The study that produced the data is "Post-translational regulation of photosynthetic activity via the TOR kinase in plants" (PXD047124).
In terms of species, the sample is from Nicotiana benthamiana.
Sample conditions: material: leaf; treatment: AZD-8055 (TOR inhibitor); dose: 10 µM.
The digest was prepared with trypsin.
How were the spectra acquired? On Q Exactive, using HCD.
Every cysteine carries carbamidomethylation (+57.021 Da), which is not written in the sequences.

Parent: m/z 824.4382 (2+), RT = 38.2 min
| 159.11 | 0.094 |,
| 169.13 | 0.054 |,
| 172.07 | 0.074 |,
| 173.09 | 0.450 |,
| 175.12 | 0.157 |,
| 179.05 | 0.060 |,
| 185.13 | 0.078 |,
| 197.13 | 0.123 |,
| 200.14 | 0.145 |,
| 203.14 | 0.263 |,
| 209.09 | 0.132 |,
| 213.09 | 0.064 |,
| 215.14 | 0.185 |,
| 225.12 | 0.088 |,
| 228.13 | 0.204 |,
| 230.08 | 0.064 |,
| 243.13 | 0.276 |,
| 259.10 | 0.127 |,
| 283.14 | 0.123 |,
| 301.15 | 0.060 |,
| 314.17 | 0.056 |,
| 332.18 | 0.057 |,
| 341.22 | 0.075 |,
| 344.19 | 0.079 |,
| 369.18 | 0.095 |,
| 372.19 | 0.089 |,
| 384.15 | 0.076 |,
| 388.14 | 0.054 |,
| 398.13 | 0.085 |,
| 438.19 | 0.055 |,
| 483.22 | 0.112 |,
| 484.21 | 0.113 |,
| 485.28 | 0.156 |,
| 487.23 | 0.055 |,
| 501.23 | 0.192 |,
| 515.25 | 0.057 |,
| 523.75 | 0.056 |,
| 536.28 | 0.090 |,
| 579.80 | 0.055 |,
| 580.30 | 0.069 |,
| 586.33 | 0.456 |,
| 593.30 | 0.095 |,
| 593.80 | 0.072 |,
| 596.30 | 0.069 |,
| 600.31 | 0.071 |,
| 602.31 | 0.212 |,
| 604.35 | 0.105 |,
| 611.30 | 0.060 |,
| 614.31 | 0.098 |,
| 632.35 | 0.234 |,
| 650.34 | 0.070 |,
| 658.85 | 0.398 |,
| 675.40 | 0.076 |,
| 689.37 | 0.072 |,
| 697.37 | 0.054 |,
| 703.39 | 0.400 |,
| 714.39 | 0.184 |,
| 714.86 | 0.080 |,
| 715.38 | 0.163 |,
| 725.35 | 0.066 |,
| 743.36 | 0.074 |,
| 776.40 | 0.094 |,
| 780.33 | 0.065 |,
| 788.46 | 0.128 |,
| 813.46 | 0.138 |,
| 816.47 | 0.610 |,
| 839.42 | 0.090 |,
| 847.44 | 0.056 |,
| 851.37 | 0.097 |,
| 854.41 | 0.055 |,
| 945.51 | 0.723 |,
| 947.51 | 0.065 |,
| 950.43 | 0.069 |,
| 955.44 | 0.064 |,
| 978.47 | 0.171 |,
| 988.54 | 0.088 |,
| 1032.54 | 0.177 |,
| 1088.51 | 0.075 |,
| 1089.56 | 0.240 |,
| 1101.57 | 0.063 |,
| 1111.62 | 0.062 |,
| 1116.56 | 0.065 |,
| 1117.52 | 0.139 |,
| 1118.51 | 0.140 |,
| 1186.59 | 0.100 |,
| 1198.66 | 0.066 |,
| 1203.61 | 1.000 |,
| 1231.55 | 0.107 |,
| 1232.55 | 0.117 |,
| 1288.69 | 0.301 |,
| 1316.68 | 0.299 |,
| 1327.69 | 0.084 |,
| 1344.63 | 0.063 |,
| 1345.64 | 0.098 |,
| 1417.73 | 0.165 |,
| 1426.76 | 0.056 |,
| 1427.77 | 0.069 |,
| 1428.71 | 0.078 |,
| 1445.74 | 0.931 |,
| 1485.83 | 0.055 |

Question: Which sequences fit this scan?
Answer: TRFNLALESGNIEIA, 99%

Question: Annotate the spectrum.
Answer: 203.14 [y2], 332.18 [y3], 632.35 [b5], 703.39 [b6], 816.47 [b7], 945.51 [b8], 1032.54 [b9], 1089.56 [b10], 1203.61 [b11], 602.31 [b11(2+)], 1316.68 [b12], 658.85 [b12(2+)], 1445.74 [b13], 185.13 [y2-H2O], 314.17 [y3-H2O], 536.28 [b10-H2O(2+)], 1186.59 [b11-NH3], 593.30 [b11-H2O(2+)], 593.80 [b11-NH3(2+)], 650.34 [b12-NH3(2+)], 1428.71 [b13-NH3], 714.86 [b13-NH3(2+)], 604.35 [a5], 675.40 [a6], 1288.69 [a12], 1417.73 [a13], 172.07 [int GN], 200.14 [int NL-CO], 215.14 [int LE-CO], 225.12 [int LE-H2O], 228.13 [int NL], 243.13 [int LE], 259.10 [int SGN], 372.19 [int SGNI], 388.14 [int ESGN]

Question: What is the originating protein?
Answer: Coatomer subunit alpha (LOC104238264, A0A1U7XVB3, Nicotiana sylvestris), residues 649 to 663; the same sequence is also encoded elsewhere (other genes: 6).

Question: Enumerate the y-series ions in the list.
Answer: y2 and y3.

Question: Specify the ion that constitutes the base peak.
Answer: For m/z 1203.61, the assignment is b11: the first 11 residues (TRFNLALESGN), charge 1+.